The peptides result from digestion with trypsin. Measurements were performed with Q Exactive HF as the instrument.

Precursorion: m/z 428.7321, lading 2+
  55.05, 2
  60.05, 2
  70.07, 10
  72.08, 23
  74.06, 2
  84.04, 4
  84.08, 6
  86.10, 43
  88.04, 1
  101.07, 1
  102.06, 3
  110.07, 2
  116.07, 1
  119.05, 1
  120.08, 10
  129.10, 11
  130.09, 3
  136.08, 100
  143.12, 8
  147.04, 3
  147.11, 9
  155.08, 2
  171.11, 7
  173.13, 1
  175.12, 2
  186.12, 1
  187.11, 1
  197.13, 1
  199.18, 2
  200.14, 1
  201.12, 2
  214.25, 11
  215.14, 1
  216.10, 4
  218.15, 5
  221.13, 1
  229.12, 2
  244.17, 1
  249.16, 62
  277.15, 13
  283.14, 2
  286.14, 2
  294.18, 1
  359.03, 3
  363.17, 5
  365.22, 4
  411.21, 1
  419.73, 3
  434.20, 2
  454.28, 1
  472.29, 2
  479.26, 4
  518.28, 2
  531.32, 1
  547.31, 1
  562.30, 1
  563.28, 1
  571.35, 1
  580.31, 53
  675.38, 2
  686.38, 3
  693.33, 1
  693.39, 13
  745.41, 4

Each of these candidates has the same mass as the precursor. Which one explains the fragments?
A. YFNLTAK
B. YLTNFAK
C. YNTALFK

The answer is YLTNFAK, option B.

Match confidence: very strong, 99%
Assigned peaks:
* 74.06 = T immonium
* 84.08 = K-NH3 immonium
* 86.10 = L/I immonium
* 120.08 = F immonium
* 129.10 = y1-H2O
* 130.09 = y1-NH3
* 136.08 = Y immonium
* 147.11 = y1
* 197.13 = internal LT-H2O
* 200.14 = y2-H2O
* 201.12 = y2-NH3
* 215.14 = internal LT
* 216.10 = internal TN
* 218.15 = y2
* 249.16 = a2
* 277.15 = b2
* 363.17 = internal TNF
* 365.22 = y3
* 419.73 = precursor-H2O 2+
* 434.20 = internal TNFA
* 479.26 = y4
* 562.30 = y5-H2O
* 563.28 = y5-NH3
* 580.31 = y5
* 675.38 = y6-H2O
* 693.39 = y6